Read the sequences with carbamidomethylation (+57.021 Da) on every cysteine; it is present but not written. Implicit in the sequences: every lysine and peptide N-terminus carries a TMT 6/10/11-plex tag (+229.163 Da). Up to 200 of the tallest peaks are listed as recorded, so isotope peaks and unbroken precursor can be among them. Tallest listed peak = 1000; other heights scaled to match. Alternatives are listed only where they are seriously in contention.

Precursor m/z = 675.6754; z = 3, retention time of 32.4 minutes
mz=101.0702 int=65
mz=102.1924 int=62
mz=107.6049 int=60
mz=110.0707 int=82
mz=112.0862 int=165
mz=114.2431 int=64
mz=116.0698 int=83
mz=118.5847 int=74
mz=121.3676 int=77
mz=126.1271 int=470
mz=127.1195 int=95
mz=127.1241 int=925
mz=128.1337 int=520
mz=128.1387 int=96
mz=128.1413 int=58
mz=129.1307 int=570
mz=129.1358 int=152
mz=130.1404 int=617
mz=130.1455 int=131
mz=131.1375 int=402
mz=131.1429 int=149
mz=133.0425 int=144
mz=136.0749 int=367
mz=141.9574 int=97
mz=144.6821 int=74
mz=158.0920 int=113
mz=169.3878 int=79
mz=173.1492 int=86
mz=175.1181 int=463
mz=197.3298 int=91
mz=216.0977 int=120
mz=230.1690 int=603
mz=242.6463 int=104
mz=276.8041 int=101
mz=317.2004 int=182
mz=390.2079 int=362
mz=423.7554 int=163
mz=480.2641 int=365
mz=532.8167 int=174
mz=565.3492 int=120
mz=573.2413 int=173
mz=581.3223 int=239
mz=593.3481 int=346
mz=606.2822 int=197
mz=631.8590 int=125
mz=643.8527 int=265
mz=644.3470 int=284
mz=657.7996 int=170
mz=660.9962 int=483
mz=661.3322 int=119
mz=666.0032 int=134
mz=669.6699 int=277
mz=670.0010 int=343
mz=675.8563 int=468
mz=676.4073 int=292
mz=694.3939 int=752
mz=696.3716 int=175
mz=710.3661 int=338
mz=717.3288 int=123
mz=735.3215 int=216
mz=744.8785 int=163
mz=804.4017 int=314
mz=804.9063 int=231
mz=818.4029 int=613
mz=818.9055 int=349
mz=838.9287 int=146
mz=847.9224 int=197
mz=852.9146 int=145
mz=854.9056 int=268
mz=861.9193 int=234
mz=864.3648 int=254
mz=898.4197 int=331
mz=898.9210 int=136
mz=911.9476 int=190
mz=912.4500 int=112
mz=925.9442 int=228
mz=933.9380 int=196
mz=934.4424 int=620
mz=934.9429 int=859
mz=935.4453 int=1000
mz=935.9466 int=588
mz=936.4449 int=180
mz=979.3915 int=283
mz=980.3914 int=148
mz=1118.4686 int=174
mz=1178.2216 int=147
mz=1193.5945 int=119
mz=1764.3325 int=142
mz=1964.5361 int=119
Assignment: SYLTPVRDEESESQR [0.99]
Molecular formula: C82[13C]4H138N23[15N]O32
Theoretical neutral mass: 2024.0014 Da
Share of listed intensity explained: 57%
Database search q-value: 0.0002
Protein: Protein phosphatase 1 regulatory subunit (PPP1R12A, A0ABI7X3W1)
Protein positions: 667-681
Organism: Felis catus
Precursor neutral mass: 2024.004 Da
Residues the ladder does not order: P5-R7, S11-E12
Explained peaks:
m/z 175.1181: y1+
m/z 390.2079: y3+
m/z 606.2822: y5+
m/z 735.3215: y6+
m/z 864.3648: y7+
m/z 979.3915: y8+
m/z 854.9056: y14++
m/z 317.2004: b1+
m/z 480.2641: b2+
m/z 593.3481: b3+
m/z 694.3939: b4+
m/z 581.3223: b8++
m/z 710.3661: b10++
m/z 818.4029: b12++
m/z 861.9193: b13++
m/z 925.9442: b14++
m/z 158.0920: y1-NH3+
m/z 1118.4686: y9-NH3+
m/z 657.7996: y11-NH3++
m/z 744.8785: b11-H2O++
m/z 852.9146: b13-H2O++
m/z 565.3492: a3+
m/z 669.6699: precursor-H2O+++
m/z 216.0977: SQ internal
m/z 101.0702: imm(Q)
m/z 112.0862: imm(R-NH3)
m/z 136.0749: imm(Y)
m/z 230.1690: intact tag
m/z 126.1271: reporter
m/z 127.1195: reporter
m/z 127.1241: reporter
m/z 128.1337: reporter
m/z 128.1387: reporter
m/z 128.1413: reporter
m/z 129.1307: reporter
m/z 129.1358: reporter
m/z 130.1404: reporter
m/z 130.1455: reporter
m/z 131.1375: reporter
m/z 131.1429: reporter
m/z 670.0010: precursor-H2O+++ iso1
m/z 818.9055: b12++ iso1
m/z 980.3914: y8+ iso1

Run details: Organism(s): Felis catus. The sample: material: kidney cortex. enzyme=trypsin. Run on Orbitrap Fusion Lumos.